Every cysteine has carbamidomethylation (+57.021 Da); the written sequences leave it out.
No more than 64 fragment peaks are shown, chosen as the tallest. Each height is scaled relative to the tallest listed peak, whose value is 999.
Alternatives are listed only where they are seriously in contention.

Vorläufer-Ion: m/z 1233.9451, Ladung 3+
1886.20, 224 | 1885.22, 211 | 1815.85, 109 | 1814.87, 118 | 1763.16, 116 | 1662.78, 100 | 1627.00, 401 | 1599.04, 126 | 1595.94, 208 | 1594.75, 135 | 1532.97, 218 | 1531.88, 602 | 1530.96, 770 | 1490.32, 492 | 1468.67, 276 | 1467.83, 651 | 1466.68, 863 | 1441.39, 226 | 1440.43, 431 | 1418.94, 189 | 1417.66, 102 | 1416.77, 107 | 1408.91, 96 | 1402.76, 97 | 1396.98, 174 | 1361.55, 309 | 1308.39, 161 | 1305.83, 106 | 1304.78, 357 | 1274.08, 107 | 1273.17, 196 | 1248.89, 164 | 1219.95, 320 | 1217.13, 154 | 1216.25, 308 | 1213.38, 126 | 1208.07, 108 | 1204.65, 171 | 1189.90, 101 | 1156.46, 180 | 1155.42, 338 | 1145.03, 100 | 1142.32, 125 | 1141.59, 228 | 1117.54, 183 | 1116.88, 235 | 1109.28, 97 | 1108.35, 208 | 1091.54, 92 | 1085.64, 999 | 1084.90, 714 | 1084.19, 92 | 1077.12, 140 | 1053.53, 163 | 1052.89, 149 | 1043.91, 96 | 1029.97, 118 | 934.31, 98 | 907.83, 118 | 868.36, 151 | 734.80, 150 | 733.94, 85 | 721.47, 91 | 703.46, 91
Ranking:
* FTQAGSEVSALLGRIPSAVGYQ[Deamidated]PTLATDM[Oxidation]GTMQER 50%
* FTQAGSEVSALLGR[Deamidated]IPSAVGYQPTLATDMGTM[Oxidation]QER 10%
* FTQAGSEVSALLGR[Deamidated]IPSAVGYQPTLATDM[Oxidation]GTMQER 10%
The site of the modification is ambiguous.
Observed mass: 3698.813 Da
Peak labels, assuming the first:
b7-H2O or y6-H2O	703.46
y6 or b7	721.47
y13++	733.94
y7	868.36
b19-H2O++	934.31
b21++	1053.53
y20++	1085.64
b11	1091.54
y21++	1142.32
y10	1155.42
y10 M+1	1156.46
b12	1204.65
y22++	1219.95
y23++	1248.89
b25++	1273.17
y25++	1361.55
b28++	1416.77
y13	1466.68
y13 M+1	1467.83
y28++ or b29++	1490.32
b15	1530.96
b15 M+1	1531.88
y14	1595.94
y31++	1627.00
y32++	1662.78
b19	1885.22
b19 M+1	1886.20

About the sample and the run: In terms of species, the sample is from Mus musculus. Enzyme: trypsin. Instrument: LTQ Orbitrap Elite; fragmentation: CID. MS2 resolution: low (0.5 m/z tolerance).